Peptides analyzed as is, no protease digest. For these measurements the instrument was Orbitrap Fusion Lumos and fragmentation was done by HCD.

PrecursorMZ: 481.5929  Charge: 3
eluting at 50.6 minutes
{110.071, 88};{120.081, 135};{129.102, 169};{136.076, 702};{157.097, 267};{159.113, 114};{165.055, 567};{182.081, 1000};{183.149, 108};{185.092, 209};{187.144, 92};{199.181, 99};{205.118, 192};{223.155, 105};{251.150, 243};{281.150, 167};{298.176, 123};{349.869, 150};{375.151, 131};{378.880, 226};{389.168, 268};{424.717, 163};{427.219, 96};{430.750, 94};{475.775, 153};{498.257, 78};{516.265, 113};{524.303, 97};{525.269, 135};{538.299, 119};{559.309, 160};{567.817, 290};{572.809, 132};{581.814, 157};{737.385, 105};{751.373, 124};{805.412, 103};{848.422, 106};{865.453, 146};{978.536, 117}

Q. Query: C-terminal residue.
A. Tyrosine, Y.

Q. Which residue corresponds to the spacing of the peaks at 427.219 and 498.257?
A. Difference 71.038, in line with alanine (A) (residue mass 71.037).

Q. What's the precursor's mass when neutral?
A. By the relation M = (m/z − 1.00728) × 3, M is 1441.757 Da.

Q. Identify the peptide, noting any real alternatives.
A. SPLEAHKANTLVY, probability 99%

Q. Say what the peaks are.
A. 182.081 -> y1, 136.076 -> imm(Y), 157.097 -> a2, 185.092 -> b2, 281.150 -> y2, 581.814 -> b11^2, 525.269 -> b10^2, 572.809 -> b11-H2O^2, 298.176 -> b3, 516.265 -> b10-H2O^2, 427.219 -> b4, 110.071 -> imm(H), 498.257 -> b5

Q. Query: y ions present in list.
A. y1 and y2.

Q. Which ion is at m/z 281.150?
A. Peak m/z 281.150 -> y2: the last 2 residues (VY), charge 1+.

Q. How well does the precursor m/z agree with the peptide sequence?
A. Theoretical m/z = 481.5928, thus error = +0.2 ppm.

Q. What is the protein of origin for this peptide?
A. Splicing factor 3B subunit 3 (SF3B3, Q15393), residues 156 to 168.